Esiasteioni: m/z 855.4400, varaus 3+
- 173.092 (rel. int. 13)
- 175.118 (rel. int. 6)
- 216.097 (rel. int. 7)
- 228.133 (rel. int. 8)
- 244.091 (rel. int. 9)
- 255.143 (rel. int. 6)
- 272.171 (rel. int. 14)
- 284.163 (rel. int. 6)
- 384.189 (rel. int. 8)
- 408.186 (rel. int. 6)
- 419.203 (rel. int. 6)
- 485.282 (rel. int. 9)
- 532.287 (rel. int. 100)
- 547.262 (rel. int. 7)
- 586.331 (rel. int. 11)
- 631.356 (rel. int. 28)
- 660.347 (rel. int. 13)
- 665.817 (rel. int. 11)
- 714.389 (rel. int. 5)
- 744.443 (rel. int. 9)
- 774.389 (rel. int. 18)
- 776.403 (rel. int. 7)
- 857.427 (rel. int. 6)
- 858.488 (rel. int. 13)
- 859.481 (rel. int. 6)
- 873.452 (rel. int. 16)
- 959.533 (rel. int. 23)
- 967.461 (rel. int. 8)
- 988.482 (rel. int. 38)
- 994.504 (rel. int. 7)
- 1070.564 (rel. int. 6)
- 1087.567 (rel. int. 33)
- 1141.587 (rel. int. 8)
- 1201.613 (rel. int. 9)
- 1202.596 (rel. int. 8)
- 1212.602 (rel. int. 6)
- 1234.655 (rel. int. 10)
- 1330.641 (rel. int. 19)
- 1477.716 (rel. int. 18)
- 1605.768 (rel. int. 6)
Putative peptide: RFDGALNVDVNEFQTNLVPYPR
Conf.: high
Elemental formula: C115H174N32O35
Monoisotopic mass: 2563.2819 Da
Precursor mass error: +6.3 ppm
Explained intensity: 81%
Backbone bonds with an ion: 17 of 21
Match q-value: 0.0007
Cleavage: one end was not made by the enzyme
Residues whose order the peaks leave open: R1-D3, G4-A5, P19-Y20
Matched peaks:
m/z 175.118: y1
m/z 216.097: internal TN
m/z 228.133: internal LN
m/z 244.091: internal NE
m/z 255.143: y2-NH3
m/z 272.171: y2
m/z 419.203: b3
m/z 532.287: y4
m/z 547.262: b5
m/z 631.356: y5
m/z 660.347: b6
m/z 665.817: b12²⁺
m/z 744.443: y6
m/z 774.389: b7
m/z 858.488: y7
m/z 873.452: b8
m/z 959.533: y8
m/z 967.461: b17²⁺
m/z 988.482: b9
m/z 1070.564: y9-NH3
m/z 1087.567: b10
m/z 1201.613: b11
m/z 1234.655: y10
m/z 1330.641: b12
m/z 1477.716: b13
m/z 1605.768: b14

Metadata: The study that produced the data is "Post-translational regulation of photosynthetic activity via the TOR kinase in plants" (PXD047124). Biological source: Nicotiana benthamiana. Agroinfiltrated leaves; biotin-labelled proteins enriched on streptavidin beads, or GFP-fusions immunoprecipitated with anti-GFP nanobody beads; on-bead or S-trap trypsin digestion; C18 nanoLC, Q Exactive Plus positive mode, top-10 DDA. The sample: material: leaf; treatment: AZD-8055 (TOR inhibitor); dose: 10 µM. The protease used was trypsin. Acquired with HCD fragmentation.